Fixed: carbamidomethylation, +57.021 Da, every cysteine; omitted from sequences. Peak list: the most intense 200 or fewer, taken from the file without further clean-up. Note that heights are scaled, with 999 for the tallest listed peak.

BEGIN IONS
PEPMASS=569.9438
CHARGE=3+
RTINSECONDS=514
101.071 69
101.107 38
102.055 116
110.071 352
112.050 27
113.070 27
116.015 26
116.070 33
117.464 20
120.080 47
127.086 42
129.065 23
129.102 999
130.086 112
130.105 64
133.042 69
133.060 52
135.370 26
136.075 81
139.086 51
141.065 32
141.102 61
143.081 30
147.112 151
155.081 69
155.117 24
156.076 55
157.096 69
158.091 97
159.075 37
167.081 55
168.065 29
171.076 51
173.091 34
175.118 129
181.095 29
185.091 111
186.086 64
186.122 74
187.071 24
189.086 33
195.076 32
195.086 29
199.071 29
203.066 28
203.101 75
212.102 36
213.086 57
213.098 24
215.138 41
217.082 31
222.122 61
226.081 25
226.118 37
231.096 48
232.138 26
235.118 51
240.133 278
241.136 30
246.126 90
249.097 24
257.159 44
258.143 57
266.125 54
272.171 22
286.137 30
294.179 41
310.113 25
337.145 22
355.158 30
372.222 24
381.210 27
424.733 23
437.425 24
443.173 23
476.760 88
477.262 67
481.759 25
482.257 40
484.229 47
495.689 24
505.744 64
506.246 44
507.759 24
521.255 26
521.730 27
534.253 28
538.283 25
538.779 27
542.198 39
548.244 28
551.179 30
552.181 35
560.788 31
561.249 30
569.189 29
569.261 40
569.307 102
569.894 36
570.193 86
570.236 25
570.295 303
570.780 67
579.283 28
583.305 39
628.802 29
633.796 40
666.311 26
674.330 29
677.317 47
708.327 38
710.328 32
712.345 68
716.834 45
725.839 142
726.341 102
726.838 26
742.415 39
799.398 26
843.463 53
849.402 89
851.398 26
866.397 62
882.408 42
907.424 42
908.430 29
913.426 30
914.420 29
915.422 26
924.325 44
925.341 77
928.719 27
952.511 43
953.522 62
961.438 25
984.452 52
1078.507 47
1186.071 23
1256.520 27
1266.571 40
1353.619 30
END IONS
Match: EKPSTSTQHETTSFK
How sure: almost certain
Mods: none | Error: -0.9 ppm | Explained intensity: 39% | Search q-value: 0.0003 | Protein: Cilia- and flagella-associated protein 97-like (LOC116291526, A0A6P8HDR2) | Residues whose order the peaks leave open: E1-K2, T5-S6, T7-Q8
What each peak is: 147.11: y1 +K | 294.18: y2 +F | 381.21: y3 +S | 482.26: y4 +T | 583.31: y5 +T | 712.35: y6 +E | 849.40: y7 +H | 1078.51: y9 +TQ | 633.80: y11^2 +TS | 1353.62: y12 +S | 677.32: y12^2 | 725.84: y13^2 +P | 484.23: y13^3 | 258.14: b2 +EK | 129.10: y1-H2O | 130.09: y1-NH3 | 716.83: y13-H2O^2 | 240.13: b2-H2O | 102.06: a1 | 286.14: int(PST) | 101.07: immonium Q | 101.11: immonium K | 110.07: immonium H | 120.08: immonium F | 130.11: y1-H2O isotope | 241.14: b2-H2O isotope | 726.34: y13^2 isotope | 726.84: y13^2 2nd isotope

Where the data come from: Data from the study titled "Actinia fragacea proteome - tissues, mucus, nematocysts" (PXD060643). The sample analysed here came from Actinia fragacea. Sample details: extract: SDT buffer protein extract, trypsin digest. The digest was prepared with trypsin. Mass spectrometer used: Q Exactive HF.